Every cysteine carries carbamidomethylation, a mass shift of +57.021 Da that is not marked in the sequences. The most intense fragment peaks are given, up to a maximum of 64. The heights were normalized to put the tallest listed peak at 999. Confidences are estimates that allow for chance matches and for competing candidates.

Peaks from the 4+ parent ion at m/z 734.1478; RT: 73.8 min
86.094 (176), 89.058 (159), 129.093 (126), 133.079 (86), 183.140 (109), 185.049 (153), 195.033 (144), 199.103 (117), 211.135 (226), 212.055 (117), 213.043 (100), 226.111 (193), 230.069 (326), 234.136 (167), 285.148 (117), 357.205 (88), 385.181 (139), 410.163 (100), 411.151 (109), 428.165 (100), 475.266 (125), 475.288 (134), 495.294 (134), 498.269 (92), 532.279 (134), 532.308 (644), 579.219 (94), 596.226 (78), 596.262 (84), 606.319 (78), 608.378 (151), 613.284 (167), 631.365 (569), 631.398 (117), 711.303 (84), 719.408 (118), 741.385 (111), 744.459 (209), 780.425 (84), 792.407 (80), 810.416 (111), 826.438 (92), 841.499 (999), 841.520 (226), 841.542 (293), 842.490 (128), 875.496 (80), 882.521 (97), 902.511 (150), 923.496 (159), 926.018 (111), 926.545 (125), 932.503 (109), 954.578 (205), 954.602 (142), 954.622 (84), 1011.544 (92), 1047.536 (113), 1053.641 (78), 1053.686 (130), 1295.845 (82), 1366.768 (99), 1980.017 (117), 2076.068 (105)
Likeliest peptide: DNPTWLDKISGFYTNKVLPLVGGAISK
P(correct): 90%
Monoisotopic mass: 2932.5698 Da
Precursor mass error: -2.6 ppm
Intensity explained: 31%
Order not shown by the fragments: D1-I9, G11-K16, G23-K27
Explained peaks: 86.094 = imm. L/I, 410.163 = b4-H2O, 411.151 = b4-NH3, 475.288 = y5, 495.294 = int. PLVGGA, 498.269 = int. PTWL, 532.308 = y6, 631.365 = y7, 744.459 = y8, 841.520 = y9, 882.521 = y17^2, 926.018 = y18^2, 954.602 = y10, 1053.686 = y11, 1980.017 = b17, 2076.068 = b18-NH3

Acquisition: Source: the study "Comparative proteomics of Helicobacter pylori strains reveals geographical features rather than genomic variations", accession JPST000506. Sample details: organism: Helicobacter pylori. Digestion was done with trypsin.